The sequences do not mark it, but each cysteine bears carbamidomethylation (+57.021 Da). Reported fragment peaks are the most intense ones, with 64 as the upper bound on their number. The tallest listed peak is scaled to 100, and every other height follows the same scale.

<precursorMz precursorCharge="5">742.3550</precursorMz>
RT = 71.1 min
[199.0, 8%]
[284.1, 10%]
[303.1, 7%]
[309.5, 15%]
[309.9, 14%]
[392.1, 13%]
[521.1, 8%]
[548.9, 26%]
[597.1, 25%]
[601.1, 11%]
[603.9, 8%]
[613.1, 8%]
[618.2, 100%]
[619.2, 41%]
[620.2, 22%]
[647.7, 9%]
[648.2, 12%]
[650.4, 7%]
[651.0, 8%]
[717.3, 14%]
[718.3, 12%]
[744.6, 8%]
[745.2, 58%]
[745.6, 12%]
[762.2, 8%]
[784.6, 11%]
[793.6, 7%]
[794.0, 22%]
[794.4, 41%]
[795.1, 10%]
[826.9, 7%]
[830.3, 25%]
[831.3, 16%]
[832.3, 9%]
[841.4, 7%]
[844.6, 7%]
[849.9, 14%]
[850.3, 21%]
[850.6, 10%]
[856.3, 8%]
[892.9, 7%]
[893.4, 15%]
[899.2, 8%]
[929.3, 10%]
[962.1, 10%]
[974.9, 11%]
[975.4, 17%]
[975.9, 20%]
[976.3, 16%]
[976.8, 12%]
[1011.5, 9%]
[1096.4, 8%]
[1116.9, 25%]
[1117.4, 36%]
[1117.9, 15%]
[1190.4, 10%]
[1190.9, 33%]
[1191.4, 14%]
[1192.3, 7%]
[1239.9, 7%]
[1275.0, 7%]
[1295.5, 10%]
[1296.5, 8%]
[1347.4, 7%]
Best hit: GGNCAHPHHQVVPFHCLPGEFVSEALLVPEGCR [fairly confident, 90%]
Modifications: only the fixed ones | Chemical formula: C162H243N49O46S3 | Order not fixed by the main ion series: G1-H6, P7-Q10, P13-L17, P18-E20, S23-E24, A25-L26, G31-R33
Peak labels:
[199.0, 8%] ?
[284.1, 10%] ?
[303.1, 7%] ?
[309.5, 15%] y5++
[309.9, 14%] ?
[392.1, 13%] y3
[521.1, 8%] y4
[548.9, 26%] b10++
[597.1, 25%] b6
[601.1, 11%] y5-NH3
[603.9, 8%] ?
[613.1, 8%] ?
[618.2, 100%] y5
[619.2, 41%] y5 iso1
[620.2, 22%] ?
[647.7, 9%] ?
[648.2, 12%] b12++
[650.4, 7%] ?
[651.0, 8%] ?
[717.3, 14%] y6
[718.3, 12%] ?
[744.6, 8%] b20+++
[745.2, 58%] ?
[745.6, 12%] ?
[762.2, 8%] ?
[784.6, 11%] ?
[793.6, 7%] ?
[794.0, 22%] b21+++
[794.4, 41%] ?
[795.1, 10%] ?
[826.9, 7%] b22+++
[830.3, 25%] y7
[831.3, 16%] ?
[832.3, 9%] ?
[841.4, 7%] ?
[844.6, 7%] ?
[849.9, 14%] ?
[850.3, 21%] ?
[850.6, 10%] ?
[856.3, 8%] ?
[892.9, 7%] ?
[893.4, 15%] ?
[899.2, 8%] ?
[929.3, 10%] ?
[962.1, 10%] ?
[974.9, 11%] ?
[975.4, 17%] b17++
[975.9, 20%] ?
[976.3, 16%] ?
[976.8, 12%] ?
[1011.5, 9%] ?
[1096.4, 8%] b10
[1116.9, 25%] b20++
[1117.4, 36%] ?
[1117.9, 15%] ?
[1190.4, 10%] b21++
[1190.9, 33%] ?
[1191.4, 14%] ?
[1192.3, 7%] ?
[1239.9, 7%] ?
[1275.0, 7%] ?
[1295.5, 10%] ?
[1296.5, 8%] ?
[1347.4, 7%] b24++

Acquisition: Proteins were cut into peptides with trypsin. MS/MS fragmentation: HCD. Fragment m/z values are accurate only to about 0.5.